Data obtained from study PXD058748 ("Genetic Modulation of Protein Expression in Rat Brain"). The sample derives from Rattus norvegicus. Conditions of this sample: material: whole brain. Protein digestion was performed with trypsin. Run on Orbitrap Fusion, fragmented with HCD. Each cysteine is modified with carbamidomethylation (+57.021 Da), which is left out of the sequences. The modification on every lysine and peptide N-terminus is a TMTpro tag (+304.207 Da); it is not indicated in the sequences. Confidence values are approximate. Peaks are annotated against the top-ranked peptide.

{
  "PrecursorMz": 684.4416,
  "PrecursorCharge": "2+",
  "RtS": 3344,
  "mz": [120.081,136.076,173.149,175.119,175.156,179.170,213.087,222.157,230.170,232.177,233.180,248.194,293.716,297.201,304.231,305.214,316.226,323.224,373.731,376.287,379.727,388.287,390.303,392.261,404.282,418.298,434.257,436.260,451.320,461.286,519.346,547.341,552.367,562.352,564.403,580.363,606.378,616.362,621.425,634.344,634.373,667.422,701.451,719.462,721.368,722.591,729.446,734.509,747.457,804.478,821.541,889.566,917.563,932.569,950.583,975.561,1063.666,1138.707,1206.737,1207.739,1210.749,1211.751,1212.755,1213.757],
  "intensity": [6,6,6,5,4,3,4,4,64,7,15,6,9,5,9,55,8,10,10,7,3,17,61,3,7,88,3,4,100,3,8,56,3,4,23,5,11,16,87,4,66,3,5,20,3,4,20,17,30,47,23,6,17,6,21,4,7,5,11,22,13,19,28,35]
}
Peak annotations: cleaved tag = 305.21, a1 = 390.30, b1 = 418.30, y1 = 451.32, a2 = 519.35, b2 = 547.34, y2 = 564.40, a3 = 606.38, b3-H2O = 616.36, y3 = 621.43, b3 = 634.37, a4 = 719.46, b4-H2O = 729.45, y4 = 734.51, b4 = 747.46, b5 = 804.48, y5 = 821.54, a6 = 889.57, b6 = 917.56, y6-H2O = 932.57, y6 = 950.58
Candidate peptides:
#1 IESIGLK	30%
#2 IESLGIK	30%
#3 LESLGLK	30%
I/L variants: identical fragment masses.